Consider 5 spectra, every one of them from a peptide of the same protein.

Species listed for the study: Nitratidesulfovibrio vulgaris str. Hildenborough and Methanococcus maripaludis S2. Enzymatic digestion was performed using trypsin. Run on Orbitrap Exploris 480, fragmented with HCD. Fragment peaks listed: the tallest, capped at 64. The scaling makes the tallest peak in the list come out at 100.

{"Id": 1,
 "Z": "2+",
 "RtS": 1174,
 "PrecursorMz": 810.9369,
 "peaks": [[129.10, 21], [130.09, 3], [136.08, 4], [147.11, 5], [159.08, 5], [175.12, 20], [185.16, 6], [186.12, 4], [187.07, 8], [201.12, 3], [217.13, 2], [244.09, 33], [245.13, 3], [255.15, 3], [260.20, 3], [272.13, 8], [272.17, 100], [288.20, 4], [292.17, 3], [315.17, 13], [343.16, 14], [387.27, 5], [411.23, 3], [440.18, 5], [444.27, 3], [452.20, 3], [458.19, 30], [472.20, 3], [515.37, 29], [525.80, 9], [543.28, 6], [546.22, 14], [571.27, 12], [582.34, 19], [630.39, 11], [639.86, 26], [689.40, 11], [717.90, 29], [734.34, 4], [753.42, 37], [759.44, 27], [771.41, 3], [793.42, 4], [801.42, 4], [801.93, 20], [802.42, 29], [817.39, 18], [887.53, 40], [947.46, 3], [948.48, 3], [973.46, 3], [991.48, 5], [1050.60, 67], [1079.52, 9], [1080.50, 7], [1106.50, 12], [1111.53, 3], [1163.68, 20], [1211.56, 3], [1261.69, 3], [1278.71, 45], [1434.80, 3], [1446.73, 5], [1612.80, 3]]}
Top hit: DAGVDIYKEDKVIR, probability 0.99
Assigned peaks: y1 at 175.12, y2 at 288.20, y3 at 387.27, y4 at 515.37, y5 at 630.39, y6 at 759.44, y7 at 887.53, y7(2+) at 444.27, y8 at 1050.60, y8(2+) at 525.80, y9 at 1163.68, y9(2+) at 582.34, y10 at 1278.71, y10(2+) at 639.86, y11(2+) at 689.40, y12 at 1434.80, y12(2+) at 717.90, y13(2+) at 753.42, b2 at 187.07, b3 at 244.09, b4 at 343.16, b5 at 458.19, b6 at 571.27, b7 at 734.34, b9 at 991.48, b10 at 1106.50, y10-17 at 1261.69, b5-18 at 440.18, b9-18 at 973.46, a2 at 159.08, a4 at 315.17, a6 at 543.28, p-18(2+) at 801.93, p-17(2+) at 802.42, internal GVD at 272.13, internal YK at 292.17, immonium Y at 136.08

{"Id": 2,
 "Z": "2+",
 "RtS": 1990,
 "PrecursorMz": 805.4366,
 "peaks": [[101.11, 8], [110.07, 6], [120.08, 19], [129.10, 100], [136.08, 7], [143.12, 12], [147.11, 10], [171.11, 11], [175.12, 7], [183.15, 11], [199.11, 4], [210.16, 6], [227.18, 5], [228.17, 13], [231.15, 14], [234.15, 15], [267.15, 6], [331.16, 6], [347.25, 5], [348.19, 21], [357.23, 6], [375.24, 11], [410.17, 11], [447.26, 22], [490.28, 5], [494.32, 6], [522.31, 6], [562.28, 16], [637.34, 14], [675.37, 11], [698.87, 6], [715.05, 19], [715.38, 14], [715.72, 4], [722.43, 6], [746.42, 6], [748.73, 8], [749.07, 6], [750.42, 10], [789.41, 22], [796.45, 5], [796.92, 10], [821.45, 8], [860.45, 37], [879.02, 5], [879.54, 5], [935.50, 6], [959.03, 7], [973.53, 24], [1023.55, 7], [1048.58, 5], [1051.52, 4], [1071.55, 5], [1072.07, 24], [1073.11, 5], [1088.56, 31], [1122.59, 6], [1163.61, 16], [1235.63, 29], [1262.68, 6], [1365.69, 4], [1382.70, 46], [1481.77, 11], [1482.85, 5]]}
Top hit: KVFFDIANLDVNSK, probability 0.99
Assigned peaks: y1 at 147.11, y2 at 234.15, y3 at 348.19, y4 at 447.26, y5 at 562.28, y6 at 675.37, y7 at 789.41, y8 at 860.45, y9 at 973.53, y10 at 1088.56, y11 at 1235.63, y12 at 1382.70, y13 at 1481.77, b2 at 228.17, b3 at 375.24, b4 at 522.31, b5 at 637.34, b6 at 750.42, b7 at 821.45, b8 at 935.50, b9 at 1048.58, b10 at 1163.61, b11 at 1262.68, y1-18 at 129.10, y3-17 at 331.16, y12-17 at 1365.69, b2-18 at 210.16, b3-18 at 357.23, a1 at 101.11, a3 at 347.25, a4 at 494.32, p-17(2+) at 796.92, internal FFD at 410.17, immonium F at 120.08

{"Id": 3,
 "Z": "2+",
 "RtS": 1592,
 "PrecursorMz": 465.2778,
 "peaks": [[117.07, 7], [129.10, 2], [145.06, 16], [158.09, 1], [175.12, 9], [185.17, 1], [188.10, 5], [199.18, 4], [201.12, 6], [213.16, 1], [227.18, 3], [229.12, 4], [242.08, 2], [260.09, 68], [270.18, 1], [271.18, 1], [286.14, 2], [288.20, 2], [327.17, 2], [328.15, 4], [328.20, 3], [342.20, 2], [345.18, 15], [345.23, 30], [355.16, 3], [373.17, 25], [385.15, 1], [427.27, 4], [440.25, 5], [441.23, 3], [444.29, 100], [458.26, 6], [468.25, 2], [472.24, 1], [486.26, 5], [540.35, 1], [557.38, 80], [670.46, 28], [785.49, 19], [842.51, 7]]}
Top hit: SGDLIVGLR, probability 0.99
Assigned peaks: y1 at 175.12, y2 at 288.20, y3 at 345.23, y4 at 444.29, y5 at 557.38, y6 at 670.46, y7 at 785.49, y8 at 842.51, b2 at 145.06, b3 at 260.09, b4 at 373.17, b5 at 486.26, y1-17 at 158.09, y2-17 at 271.18, y3-17 at 328.20, y4-17 at 427.27, y5-17 at 540.35, b3-18 at 242.08, b4-18 at 355.16, b5-18 at 468.25, a2 at 117.07, a4 at 345.18, a5 at 458.26, internal IV-28 at 185.17, internal LI-28 at 199.18, internal DL-28 at 201.12, internal IV at 213.16, internal LI at 227.18, internal DL at 229.12, internal IVG at 270.18, internal GDL at 286.14, internal DLI at 342.20

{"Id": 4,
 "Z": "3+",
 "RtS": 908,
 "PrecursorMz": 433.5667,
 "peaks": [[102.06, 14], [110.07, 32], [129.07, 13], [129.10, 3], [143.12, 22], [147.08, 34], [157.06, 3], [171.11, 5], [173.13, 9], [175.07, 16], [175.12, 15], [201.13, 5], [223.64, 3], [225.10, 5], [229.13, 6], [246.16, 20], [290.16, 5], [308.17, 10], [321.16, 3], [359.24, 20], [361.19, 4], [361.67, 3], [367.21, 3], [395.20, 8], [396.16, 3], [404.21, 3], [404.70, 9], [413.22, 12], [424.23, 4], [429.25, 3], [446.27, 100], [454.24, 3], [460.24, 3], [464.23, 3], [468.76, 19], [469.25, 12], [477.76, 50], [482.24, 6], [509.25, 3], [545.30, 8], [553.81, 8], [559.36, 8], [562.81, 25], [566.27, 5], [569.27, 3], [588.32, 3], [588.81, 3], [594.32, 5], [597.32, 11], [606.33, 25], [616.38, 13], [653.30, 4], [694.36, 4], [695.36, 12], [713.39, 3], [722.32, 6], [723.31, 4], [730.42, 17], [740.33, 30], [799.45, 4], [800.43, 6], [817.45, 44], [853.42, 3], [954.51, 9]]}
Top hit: SSGIHSNGLSLAR, probability 0.99
Assigned peaks: y1 at 175.12, y2 at 246.16, y3 at 359.24, y4 at 446.27, y4(2+) at 223.64, y5 at 559.36, y6 at 616.38, y7 at 730.42, y8 at 817.45, y9 at 954.51, y9(2+) at 477.76, y11(2+) at 562.81, y12(2+) at 606.33, b2 at 175.07, b5 at 482.24, b6 at 569.27, b8 at 740.33, b9 at 853.42, y2-17 at 229.13, y4-17 at 429.25, y7-17 at 713.39, y8-18 at 799.45, y8-17 at 800.43, y9-18(2+) at 468.76, y9-17(2+) at 469.25, y11-18(2+) at 553.81, y12-18(2+) at 597.32, b2-18 at 157.06, b5-18 at 464.23, b8-18 at 722.32, b8-17 at 723.31, b8-18(2+) at 361.67, a2 at 147.08, a5 at 454.24, internal GI-28 at 143.12, internal GI at 171.11, internal LS-28 at 173.13, internal LS at 201.13, internal HS at 225.10, internal GIH at 308.17, internal SGIH at 395.20, internal HSNG at 396.16, immonium H at 110.07

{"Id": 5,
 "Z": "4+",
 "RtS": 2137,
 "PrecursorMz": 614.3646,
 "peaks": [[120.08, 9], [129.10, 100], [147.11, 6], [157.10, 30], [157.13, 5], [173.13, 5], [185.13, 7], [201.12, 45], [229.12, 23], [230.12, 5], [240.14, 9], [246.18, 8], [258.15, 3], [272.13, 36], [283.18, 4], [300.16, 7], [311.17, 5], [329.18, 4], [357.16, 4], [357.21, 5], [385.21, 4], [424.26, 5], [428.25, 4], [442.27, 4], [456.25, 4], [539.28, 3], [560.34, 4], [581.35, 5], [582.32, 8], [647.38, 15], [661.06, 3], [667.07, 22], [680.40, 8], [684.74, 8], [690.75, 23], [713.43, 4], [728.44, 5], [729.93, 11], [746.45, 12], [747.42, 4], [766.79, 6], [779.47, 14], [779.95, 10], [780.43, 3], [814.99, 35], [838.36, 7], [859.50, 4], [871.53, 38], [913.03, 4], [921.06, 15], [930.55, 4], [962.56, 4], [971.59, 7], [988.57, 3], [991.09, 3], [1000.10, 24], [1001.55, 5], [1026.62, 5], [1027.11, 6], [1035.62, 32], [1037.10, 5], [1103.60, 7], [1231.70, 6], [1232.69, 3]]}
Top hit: GVDLAGTVLAVVKKDEIVSGKEVK, probability 0.99
Assigned peaks: y1 at 147.11, y2 at 246.18, y5 at 560.34, y6 at 647.38, y7 at 746.45, y9 at 988.57, y10 at 1103.60, y11 at 1231.70, y12(2+) at 680.40, y13(2+) at 729.93, y14(2+) at 779.47, y15(2+) at 814.99, y16(2+) at 871.53, y16(3+) at 581.35, y17(2+) at 921.06, y18(2+) at 971.59, y19(2+) at 1000.10, y19(3+) at 667.07, y20(2+) at 1035.62, y20(3+) at 690.75, y21(3+) at 728.44, y22(3+) at 766.79, b2 at 157.10, b3 at 272.13, b4 at 385.21, b5 at 456.25, y3-18 at 357.21, y19-18(2+) at 991.09, y20-17(2+) at 1027.11, a2 at 129.10, a5 at 428.25, internal LA-28 at 157.13, internal TV-28 at 173.13, internal LA at 185.13, internal TV at 201.12, internal DL at 229.12, internal AGT at 230.12, internal KE-18 at 240.14, internal KE at 258.15, internal DLA at 300.16, internal AGTV at 329.18

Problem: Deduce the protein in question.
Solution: Phosphoribosylformylglycinamidine cyclo-ligase (purM, Q6LXU3, Methanococcus maripaludis).

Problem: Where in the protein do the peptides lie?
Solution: DAGVDIYKEDKVIR (6-19), GVDLAGTVLAVVKKDEIVSGKEVK (144-167), SGDLIVGLR (168-176), SSGIHSNGLSLAR (177-189), KVFFDIANLDVNSK (190-203).

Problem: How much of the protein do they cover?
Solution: The protein has 349 residues and they cover 74 of them (21%).